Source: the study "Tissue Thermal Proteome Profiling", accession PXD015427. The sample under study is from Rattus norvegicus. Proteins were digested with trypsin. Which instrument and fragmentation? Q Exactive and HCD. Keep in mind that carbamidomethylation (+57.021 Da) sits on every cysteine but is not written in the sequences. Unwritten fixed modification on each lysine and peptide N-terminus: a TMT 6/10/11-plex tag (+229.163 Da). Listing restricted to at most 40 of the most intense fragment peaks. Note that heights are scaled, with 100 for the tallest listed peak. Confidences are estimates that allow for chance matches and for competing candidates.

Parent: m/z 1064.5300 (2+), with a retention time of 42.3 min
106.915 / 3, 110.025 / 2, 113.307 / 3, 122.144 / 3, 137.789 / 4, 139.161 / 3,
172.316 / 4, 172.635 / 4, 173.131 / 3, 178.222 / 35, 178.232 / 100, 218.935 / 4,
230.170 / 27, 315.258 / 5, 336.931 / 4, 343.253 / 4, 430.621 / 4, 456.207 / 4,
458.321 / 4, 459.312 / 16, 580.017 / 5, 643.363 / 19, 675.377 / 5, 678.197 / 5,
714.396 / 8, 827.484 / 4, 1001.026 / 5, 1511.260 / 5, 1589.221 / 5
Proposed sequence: IANDAIQDM(ox)LCDM(ox)K
How sure: very likely, 90%
Modifications: oxidation on M9 and oxidation on M13
Molecular formula: C82[13C]8H152N20[15N]2O30S3
Theoretical neutral mass: 2127.0416 Da
Matched intensity: 28%
Backbone bonds with an ion: 4 of 13
Assigned peaks: 230.170 = whole tag | 643.363 = b4 | 459.312 = y2-CH4SO | 714.396 = b5 | 315.258 = a1 | 827.484 = b6 | 343.253 = b1